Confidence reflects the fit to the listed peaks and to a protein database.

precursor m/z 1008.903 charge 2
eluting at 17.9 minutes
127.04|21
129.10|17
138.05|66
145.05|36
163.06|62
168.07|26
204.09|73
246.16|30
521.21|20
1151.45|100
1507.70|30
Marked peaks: 246.16 y2, 521.21 y4, 1151.45 y10
Top candidate: M[Oxidation]SM[Oxidation]QELNPETSTDC[Carbamidomethyl]DAR (prob. 60%)
Observed mass: 2015.791 Da

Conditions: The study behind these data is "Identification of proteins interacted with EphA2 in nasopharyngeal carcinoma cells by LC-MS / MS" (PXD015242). Species of origin: Homo sapiens. Experimental condition: strain: 5-8F nasopharyngeal carcinoma cell line; material: cell lysate; health: nasopharyngeal carcinoma; extract: anti-EphA2 co-immunoprecipitate, SDS-PAGE in-gel tryptic digest. Enzyme used for proteolysis: trypsin. Instrument = Q Exactive; fragmentation = HCD.